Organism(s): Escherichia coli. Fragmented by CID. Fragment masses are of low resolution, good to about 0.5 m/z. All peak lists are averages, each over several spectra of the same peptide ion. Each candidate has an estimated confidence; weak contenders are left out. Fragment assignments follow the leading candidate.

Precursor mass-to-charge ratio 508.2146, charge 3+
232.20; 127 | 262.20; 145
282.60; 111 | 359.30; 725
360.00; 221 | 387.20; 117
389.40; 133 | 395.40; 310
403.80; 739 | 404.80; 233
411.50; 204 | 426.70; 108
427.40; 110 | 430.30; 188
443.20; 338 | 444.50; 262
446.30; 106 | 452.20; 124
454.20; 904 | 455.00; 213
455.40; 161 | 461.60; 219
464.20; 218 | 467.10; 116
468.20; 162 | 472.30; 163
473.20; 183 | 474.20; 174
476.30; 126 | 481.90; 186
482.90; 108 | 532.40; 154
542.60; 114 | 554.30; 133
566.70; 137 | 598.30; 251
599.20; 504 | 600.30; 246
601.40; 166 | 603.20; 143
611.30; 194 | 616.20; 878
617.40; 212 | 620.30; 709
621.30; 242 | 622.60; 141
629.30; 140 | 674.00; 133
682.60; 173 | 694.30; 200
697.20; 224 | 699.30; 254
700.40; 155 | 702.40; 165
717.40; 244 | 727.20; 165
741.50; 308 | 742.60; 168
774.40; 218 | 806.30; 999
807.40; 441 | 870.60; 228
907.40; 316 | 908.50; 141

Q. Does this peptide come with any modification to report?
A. No, none.

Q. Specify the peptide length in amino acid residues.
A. 13 amino acid residues.

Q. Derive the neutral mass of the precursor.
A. With 1.00728 as the proton mass, (m/z − 1.00728) × 3 = 1521.622 Da.

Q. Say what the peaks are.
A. 262.20 y2, 620.30 y5, 806.30 y6, 403.80 y6++, 907.40 y7, 454.20 y7++, 616.20 b6, 717.40 b7, 359.30 b7++, 452.20 b8++, 473.20 y4-H2O, 603.20 y5-NH3, 598.30 b6-H2O, 699.30 b7-H2O, 443.20 b8-H2O++, 621.30 y5 13C, 807.40 y6 13C, 908.50 y7 13C

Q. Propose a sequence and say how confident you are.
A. TGDDNITWENDDK
Estimated confidence: 0.99

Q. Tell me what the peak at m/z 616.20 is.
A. What appears at m/z 616.20 is b6, namely the first 6 residues (TGDDNI), charge 1+.

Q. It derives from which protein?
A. LPS-assembly protein LptD (lptD, P31554), residues 590 to 602.

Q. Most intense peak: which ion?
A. Ion y6 is the peak at m/z 806.30: the last 6 residues (WENDDK), charge 1+.